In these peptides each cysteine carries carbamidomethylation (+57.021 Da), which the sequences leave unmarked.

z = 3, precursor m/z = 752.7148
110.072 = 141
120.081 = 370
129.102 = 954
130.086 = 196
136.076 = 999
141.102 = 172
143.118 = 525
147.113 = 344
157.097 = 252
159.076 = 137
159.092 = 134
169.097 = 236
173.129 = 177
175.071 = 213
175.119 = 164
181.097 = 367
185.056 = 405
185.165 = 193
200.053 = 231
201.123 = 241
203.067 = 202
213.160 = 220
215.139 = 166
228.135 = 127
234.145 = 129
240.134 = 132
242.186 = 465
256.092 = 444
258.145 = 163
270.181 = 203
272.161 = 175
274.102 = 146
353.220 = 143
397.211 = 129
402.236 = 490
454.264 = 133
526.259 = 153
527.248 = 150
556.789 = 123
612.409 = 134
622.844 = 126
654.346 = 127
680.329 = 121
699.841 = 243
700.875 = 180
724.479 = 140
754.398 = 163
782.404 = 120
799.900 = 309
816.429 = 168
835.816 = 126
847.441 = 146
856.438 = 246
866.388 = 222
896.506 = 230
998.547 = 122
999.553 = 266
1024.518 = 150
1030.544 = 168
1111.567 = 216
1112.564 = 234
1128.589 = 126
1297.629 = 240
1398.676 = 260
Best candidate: DSATGLISITGESEIQKEYSK
Estimated probability: 99%
Modifications: none | Calculated mass: 2255.1169 Da | Precursor error: +2.5 ppm | Bonds covered: 12 of 20 | Protein match: Transferrin-like domain-containing protein (GEV33_008718, A0A8J6LC27) | Location: 983-1003 | Organism: Tenebrio molitor | Observed mass: 2255.123 Da | Stretches of unproven order: D1-S2, T4-L6, S8-I9, G11-E12, S13-I15, K17-E18
Explained peaks: 129.102 = y1-H2O; 130.086 = y1-NH3; 136.076 = imm(Y); 147.113 = y1; 175.071 = a2; 185.056 = b2-H2O; 203.067 = b2; 234.145 = y2; 256.092 = b3-H2O; 272.161 = internal TGL; 274.102 = b3; 397.211 = y3; 527.248 = b6-H2O; 654.346 = y5; 699.841 = y12 2+; 782.404 = y6; 799.900 = y14 2+; 847.441 = y15-H2O 2+; 856.438 = y15 2+; 1111.567 = y9; 1112.564 = y9 M+1; 1297.629 = y11; 1398.676 = y12

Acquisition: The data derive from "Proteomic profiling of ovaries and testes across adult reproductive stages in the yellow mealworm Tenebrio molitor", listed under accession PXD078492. The origin of the sample is Tenebrio molitor. Protease: trypsin. Spectra were recorded on Q Exactive HF using HCD fragmentation.